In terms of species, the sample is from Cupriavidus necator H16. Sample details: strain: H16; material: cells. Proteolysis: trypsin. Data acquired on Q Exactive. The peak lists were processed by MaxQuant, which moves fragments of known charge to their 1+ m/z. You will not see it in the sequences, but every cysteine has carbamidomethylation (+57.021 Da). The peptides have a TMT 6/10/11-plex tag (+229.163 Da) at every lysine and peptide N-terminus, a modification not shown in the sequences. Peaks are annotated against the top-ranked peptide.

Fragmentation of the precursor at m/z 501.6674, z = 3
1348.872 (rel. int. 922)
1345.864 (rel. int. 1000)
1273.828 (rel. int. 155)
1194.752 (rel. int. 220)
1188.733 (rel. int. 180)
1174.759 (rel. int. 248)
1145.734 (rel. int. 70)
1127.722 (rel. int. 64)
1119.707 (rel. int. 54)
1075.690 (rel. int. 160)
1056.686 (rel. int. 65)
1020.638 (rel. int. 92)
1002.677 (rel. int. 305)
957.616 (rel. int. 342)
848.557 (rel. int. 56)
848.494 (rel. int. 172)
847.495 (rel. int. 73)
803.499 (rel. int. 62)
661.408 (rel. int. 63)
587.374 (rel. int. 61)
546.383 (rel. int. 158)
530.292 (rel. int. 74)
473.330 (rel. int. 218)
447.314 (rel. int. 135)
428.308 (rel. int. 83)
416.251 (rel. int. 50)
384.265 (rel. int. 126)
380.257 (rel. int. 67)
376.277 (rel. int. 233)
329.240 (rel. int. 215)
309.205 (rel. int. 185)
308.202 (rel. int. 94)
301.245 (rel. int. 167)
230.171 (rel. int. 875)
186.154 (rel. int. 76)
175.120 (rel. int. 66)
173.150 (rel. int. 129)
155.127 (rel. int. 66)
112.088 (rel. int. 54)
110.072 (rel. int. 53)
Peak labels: y1 +K at 376.28, y2 +A at 447.31, y3 +V at 546.38, y4 +D at 661.41, y6 +GK at 1075.69, y7 +V at 1174.76, b1 +V at 329.24, b2 +V at 428.31, b5 +GKD at 957.62, b6 +V at 1056.69, b7 +A at 1127.72, a1 at 301.25, intact tag at 230.17
Hits:
* VVGKDVAK - firm
Share of listed intensity explained: 37%
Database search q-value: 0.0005
Taxon: Cupriavidus necator
Neutral mass: 1501.980 Da
Stretches of unproven order: G3-K4